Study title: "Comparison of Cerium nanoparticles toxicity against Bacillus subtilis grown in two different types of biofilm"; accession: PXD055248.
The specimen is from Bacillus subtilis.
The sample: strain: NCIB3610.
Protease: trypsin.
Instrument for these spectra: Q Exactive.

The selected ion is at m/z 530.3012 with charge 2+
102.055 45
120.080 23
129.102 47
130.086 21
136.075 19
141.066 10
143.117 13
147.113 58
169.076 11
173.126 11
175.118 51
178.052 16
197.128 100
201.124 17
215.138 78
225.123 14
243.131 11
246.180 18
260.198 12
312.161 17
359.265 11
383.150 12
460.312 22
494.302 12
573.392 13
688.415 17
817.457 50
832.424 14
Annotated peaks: y1 = 147.11; y2 = 246.18; y3 = 359.27; y4 = 460.31; y5 = 573.39; y6 = 688.42; y7 = 817.46; b2 = 243.13; y1-18 = 129.10; y1-17 = 130.09; b2-18 = 225.12; a1 = 102.06; a2 = 215.14
Top hit: ELEDLTLVK, 0.99
PTMs: none | Chemical formula: C47H82N10O17 | Calculated monoisotopic mass: 1058.5859 Da | Error: +1.8 ppm | Intensity explained: 55% | Protein match: Argininosuccinate synthase (argG, O34347) | Residues: 286-294 | Order not fixed by the main ion series: E1-L2